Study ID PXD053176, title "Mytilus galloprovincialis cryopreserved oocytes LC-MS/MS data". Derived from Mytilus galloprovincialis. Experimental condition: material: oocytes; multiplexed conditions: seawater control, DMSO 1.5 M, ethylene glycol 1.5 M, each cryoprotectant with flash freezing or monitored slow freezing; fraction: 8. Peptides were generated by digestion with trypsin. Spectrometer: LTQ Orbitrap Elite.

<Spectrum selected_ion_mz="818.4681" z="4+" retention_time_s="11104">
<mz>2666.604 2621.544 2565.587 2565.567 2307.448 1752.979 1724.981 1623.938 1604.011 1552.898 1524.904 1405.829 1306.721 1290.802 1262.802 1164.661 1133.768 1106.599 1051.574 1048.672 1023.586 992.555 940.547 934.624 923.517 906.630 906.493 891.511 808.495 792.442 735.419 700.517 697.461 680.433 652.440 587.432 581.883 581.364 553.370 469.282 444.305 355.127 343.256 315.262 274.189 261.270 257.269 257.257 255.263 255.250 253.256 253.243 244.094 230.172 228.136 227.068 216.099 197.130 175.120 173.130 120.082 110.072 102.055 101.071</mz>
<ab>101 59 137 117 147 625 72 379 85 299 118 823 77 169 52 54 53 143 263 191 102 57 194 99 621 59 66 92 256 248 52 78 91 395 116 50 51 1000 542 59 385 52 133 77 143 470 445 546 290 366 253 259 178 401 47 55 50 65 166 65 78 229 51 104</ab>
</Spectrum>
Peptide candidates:
1) (tmt)-K(tmt)LPHNLEDFAEVITVNTVGSFNVIR (confidence 0.99)
PTMs: a TMT 6/10/11-plex tag on the N-terminus and a TMT 6/10/11-plex tag on K1 | Elemental formula: C143[13C]8H242N36[15N]2O42 | Monoisotopic mass: 3269.8178 Da | Error: +7.8 ppm | Bond coverage: 16 of 24 | Neutral mass: 3269.843 Da
Matched peaks: 102.055 immonium E, 110.072 immonium H, 120.082 immonium F, 175.120 y1, 230.172 intact tag, 469.282 b8 3+, 587.432 b1, 700.517 b2, 735.419 y6, 792.442 y7, 891.511 y8, 906.630 a4, 934.624 b4, 992.555 y9, 1048.672 b5, 1106.599 y10, 1262.802 a7, 1290.802 b7, 1306.721 y12, 1405.829 b8, 1524.904 a9, 1552.898 b9, 1623.938 b10, 1724.981 a11, 1752.979 b11